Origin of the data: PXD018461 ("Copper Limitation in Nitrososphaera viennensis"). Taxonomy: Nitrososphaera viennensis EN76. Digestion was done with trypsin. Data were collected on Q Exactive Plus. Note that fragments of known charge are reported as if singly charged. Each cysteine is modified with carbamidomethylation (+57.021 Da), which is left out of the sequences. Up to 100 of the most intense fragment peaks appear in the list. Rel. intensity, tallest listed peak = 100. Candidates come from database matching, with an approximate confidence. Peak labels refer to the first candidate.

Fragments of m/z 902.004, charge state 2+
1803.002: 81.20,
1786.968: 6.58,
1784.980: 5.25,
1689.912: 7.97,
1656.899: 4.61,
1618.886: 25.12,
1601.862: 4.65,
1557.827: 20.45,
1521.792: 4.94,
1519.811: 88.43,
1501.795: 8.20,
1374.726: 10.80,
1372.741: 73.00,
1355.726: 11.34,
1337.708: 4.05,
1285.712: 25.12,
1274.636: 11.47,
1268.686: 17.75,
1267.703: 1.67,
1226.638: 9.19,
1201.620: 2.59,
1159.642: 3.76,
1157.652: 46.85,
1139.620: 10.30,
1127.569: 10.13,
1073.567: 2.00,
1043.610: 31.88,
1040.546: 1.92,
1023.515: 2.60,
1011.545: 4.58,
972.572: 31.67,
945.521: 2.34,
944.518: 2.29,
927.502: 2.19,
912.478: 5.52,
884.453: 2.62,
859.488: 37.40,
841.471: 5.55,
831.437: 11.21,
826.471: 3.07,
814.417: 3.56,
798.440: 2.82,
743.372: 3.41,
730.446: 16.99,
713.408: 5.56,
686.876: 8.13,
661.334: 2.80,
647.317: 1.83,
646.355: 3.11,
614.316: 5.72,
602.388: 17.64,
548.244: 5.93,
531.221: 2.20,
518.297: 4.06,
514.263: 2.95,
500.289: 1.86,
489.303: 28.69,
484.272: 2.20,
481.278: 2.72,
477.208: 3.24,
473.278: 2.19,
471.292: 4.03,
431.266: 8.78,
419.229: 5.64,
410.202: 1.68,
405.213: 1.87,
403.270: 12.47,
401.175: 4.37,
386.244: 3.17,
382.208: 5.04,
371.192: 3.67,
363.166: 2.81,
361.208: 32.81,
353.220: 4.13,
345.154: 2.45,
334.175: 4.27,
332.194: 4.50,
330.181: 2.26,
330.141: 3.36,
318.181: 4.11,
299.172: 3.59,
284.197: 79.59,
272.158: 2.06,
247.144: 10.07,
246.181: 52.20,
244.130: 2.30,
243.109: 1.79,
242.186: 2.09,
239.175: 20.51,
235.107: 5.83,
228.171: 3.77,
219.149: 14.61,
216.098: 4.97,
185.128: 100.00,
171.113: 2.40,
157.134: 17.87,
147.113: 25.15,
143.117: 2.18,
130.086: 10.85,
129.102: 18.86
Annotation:
129.102 y1-H2O
130.086 y1-NH3
143.117 internal-AV-CO
147.113 y1
157.134 a2
171.113 internal-AV
185.128 b2
216.098 internal-SQ
219.149 internal-VF-CO
228.171 y2-H2O
235.107 internal-FS
242.186 internal-LK
243.109 internal-QN
244.130 internal-KD
246.181 y2
247.144 internal-VF
284.197 b3
299.172 internal-NAI
318.181 internal-AVF
330.141 internal-SQN
334.175 internal-VFS
345.154 internal-FSQ-H2O
361.208 y3
363.166 internal-FSQ
371.192 internal-IEQ
401.175 internal-SQNA
403.270 a4
405.213 internal-AVFS
431.266 b4
471.292 y4-H2O
477.208 internal-FSQN
489.303 y4
500.289 b5-H2O
518.297 b5
602.388 y5
646.355 b6
686.876 y12²⁺
730.446 y6
743.372 b7-NH3
814.417 b8-NH3
831.437 b8
841.471 y7-H2O
859.488 y7
944.518 b9
945.521 b9+i
972.572 y8
1043.610 y9
1073.567 b10
1157.652 y10
1201.620 b11
1267.703 y11-H2O
1268.686 y11-NH3
1285.712 y11
1355.726 y12-NH3
1372.741 y12
1501.795 y13-H2O
1519.811 y13
1557.827 b14
1601.862 y14-NH3
1618.886 y14
1656.899 b15
1689.912 y15
1803.002 p
Sequence: LAVFSQNAIEQLKDVK (0.99)
Share of listed intensity explained: 85% | Bonds covered: 15 of 15 | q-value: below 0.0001 | From protein: 50S ribosomal protein L4p (rpl4p, A0A060HNB3) | Position in protein: 247-262 | Organism: Nitrososphaera viennensis | Measured neutral mass: 1801.993 Da | Stretches of unproven order: none